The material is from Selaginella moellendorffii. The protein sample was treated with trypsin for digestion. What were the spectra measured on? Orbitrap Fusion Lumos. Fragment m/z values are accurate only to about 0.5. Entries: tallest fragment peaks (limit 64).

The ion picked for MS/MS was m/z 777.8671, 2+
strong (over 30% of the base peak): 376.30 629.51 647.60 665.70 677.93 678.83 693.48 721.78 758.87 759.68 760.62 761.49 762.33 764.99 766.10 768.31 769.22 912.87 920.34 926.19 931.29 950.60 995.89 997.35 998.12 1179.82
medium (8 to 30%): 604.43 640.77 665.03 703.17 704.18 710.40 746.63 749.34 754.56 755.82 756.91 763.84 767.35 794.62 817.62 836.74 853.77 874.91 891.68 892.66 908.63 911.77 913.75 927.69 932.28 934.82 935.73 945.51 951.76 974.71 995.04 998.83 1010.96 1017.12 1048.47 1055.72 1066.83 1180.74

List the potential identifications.
[+42.0106]-ASNANGGFFSAISNR [99%]

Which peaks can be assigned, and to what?
376.30 [y3], 647.60 [y6], 677.93 [y13^2], 721.78 [y14^2], 769.22 [p-18^2], 794.62 [y7], 908.63 [b9], 998.83 [y9], 1055.72 [y10], 1066.83 [b11], 1179.82 [b12], 1180.74 [b12 13C]

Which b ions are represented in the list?
b9, b11 and b12.

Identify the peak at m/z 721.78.
The peak at m/z 721.78 is y14^2: the last 14 residues (SNANGGFFSAISNR), charge 2+.

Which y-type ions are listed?
y3, y6, y7, y9, y10, y13 and y14.

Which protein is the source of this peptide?
Oxysterol-binding protein (SELMODRAFT_153241, D8S7M1), residues 2 to 16; it is shared, with other genes numbering 1.